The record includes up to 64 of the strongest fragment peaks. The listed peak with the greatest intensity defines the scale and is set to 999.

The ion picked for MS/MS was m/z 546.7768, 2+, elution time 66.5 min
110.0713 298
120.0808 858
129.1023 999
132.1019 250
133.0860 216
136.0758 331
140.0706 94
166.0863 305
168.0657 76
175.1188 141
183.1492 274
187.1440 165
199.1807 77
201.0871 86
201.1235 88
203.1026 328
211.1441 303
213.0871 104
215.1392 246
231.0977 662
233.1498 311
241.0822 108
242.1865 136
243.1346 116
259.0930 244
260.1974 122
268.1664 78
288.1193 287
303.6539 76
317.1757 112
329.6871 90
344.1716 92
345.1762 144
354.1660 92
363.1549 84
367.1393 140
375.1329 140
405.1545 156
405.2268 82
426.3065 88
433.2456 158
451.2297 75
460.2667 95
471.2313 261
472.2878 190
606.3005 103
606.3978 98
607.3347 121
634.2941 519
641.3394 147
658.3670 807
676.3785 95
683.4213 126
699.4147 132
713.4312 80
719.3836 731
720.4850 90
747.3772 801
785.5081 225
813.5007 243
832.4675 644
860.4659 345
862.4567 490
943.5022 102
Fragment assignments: 120.0808: immonium F | 658.3670: y(5) | 231.0977: b(2) | 862.4567: y(7) | 203.1026: a(2) | 288.1193: b(3) | 641.3394: y(5)-NH3 | 213.0871: b(2)-H2O | 344.1716: y(2)-NH3 | 329.6871: y(5)^2+
Ranking:
#1 TEGFPLSRW (strong)
Error: -0.9 ppm | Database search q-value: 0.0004 | Protein's organism: Homo sapiens

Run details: The sample comes from Homo sapiens. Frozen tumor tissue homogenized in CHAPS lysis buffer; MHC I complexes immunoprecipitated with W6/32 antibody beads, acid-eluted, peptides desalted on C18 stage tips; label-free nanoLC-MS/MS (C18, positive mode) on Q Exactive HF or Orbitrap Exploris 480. Recorded for this sample: material: lung tumor tissue; clinical group: non-small cell lung carcinoma; extract: MHC class I immunoprecipitation (W6/32), eluted peptides. Note that the peptides were measured with no protease digestion.